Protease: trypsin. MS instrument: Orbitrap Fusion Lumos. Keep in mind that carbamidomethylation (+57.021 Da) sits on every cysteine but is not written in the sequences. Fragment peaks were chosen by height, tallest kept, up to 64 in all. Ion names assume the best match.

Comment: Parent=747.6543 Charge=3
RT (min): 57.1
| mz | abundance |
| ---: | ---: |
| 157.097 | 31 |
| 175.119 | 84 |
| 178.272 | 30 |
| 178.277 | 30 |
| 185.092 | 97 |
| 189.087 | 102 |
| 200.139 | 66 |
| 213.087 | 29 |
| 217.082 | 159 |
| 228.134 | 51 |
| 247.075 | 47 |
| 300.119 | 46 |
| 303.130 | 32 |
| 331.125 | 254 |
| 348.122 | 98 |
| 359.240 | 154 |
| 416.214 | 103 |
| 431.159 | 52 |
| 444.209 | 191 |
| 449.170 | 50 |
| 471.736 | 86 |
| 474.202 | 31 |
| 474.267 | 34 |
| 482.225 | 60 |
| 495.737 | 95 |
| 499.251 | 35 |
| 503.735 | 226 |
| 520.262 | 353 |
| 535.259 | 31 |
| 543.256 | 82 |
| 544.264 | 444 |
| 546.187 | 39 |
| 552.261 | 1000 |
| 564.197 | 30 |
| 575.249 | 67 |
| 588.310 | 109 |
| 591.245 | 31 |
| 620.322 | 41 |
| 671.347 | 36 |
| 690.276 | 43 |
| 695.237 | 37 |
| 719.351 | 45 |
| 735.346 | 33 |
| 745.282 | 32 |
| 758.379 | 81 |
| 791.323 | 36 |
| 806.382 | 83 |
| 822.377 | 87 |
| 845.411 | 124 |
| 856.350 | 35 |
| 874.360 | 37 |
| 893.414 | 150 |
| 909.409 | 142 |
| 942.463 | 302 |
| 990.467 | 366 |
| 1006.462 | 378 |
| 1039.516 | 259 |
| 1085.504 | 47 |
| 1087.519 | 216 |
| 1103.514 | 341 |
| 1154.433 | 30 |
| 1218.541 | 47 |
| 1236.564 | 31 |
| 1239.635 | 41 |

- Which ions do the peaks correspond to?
  int(PS-CO) = 157.097; y1 = 175.119; int(PS) = 185.092; a2 = 189.087; int(NL-CO) = 200.139; int(DP) = 213.087; b2 = 217.082; int(NL) = 228.134; int(MD) = 247.075; a3 = 303.130; b3 = 331.125; int(MDT) = 348.122; y3 = 359.240; a4 = 416.214; b4 = 444.209; int(MDTT) = 449.170; y9-CH4SO++ = 471.736; int(NLMD) = 474.202; y4 = 474.267; y9++ = 503.735; y10-CH4SO++ = 520.262; y10-H2O++ = 543.256; y10++ = 552.261; b5 = 575.249; y5 = 588.310; y6-CH4SO = 671.347; b6 = 690.276; y6 = 735.346; y7-CH4SO = 758.379; b7 = 791.323; y7 = 822.377; y8-CH4SO = 845.411; b8-H2O = 874.360; y8 = 909.409; y9-CH4SO = 942.463; y9 = 1006.462; y10-CH4SO = 1039.516; y10-H2O = 1085.504; y10 = 1103.514; y11 = 1218.541

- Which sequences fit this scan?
  SENLMDTTMDPPSSM[Oxidation]NDALR (fairly confident) / SENLMDTTM[Oxidation]DPPSSMNDALR (doubtful)
Positional isomers that this scan does not fully resolve.

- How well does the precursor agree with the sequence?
  We calculate m/z 747.6538, so the error is +0.7 ppm.

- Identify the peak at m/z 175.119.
  Peak m/z 175.119 -> y1: the last residue (R), charge 1+.